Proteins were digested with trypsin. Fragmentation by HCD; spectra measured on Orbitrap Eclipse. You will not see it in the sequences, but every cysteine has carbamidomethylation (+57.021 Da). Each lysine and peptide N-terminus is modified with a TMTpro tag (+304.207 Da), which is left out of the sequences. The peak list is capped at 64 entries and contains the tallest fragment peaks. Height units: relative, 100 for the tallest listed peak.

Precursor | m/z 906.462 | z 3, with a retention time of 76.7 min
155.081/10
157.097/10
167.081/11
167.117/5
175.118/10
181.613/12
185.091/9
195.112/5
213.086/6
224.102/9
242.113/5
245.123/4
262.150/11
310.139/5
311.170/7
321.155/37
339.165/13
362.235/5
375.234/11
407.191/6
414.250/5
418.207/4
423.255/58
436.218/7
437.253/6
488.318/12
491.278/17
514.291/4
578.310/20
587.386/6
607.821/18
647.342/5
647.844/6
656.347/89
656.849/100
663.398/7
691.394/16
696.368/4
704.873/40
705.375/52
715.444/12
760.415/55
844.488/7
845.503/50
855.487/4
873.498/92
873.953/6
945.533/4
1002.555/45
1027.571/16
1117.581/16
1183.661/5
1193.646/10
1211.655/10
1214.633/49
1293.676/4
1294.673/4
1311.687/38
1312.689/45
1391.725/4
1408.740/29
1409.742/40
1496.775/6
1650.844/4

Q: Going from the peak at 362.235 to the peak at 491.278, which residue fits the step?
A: A difference of 129.043 is observed; it matches glutamate (E), residue mass 129.043.

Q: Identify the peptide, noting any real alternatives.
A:
  GESLS(+79.97)LPGPSPPPDGTEQVIISR, probability 0.99

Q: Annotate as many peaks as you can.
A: 155.081 int. PG | 157.097 int. PS-28 | 167.081 int. PS-18 | 167.117 int. PP-28 | 175.118 y1 | 185.091 int. PS | 195.112 int. PP | 213.086 int. PD | 224.102 int. GPS-18 | 242.113 int. GPS | 245.123 y2-17 | 262.150 y2 | 310.139 int. PPD | 339.165 int. PGPS | 362.235 b1 | 375.234 y3 | 407.191 int. PPPD | 436.218 int. PGPSP | 488.318 y4 | 491.278 b2 | 578.310 b3 | 587.386 y5 | 607.821 y11^2+ | 647.342 y12-18^2+ | 647.844 y12-18^2+ iso1 | 656.347 y12^2+ | 656.849 y12^2+ iso1 | 663.398 a4 | 691.394 b4 | 704.873 y13^2+ | 705.375 y13^2+ iso1 | 715.444 y6 | 760.415 b5-98 | 844.488 y7 | 873.498 b6-98 | 873.953 y17^2+ | 945.533 y8 | 1002.555 y9 | 1027.571 b8-98 | 1117.581 y10 | 1211.655 b10-98 | 1214.633 y11 | 1293.676 y12-18 | 1294.673 y12-18 iso1 | 1311.687 y12 | 1312.689 y12 iso1 | 1391.725 y13-17 | 1408.740 y13 | 1409.742 y13 iso1

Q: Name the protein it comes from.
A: Protein Niban 1 (NIBAN1, Q9BZQ8), residues 637 to 659.

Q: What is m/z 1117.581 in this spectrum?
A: m/z 1117.581 is labelled y10, which refers to the last 10 residues (DGTEQVIISR), charge 1+.

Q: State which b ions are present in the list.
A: b1, b2, b3 and b4.

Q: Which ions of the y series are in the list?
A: y1, y2, y3, y4, y5, y6, y7, y8, y9, y10, y11, y12, y13 and y17.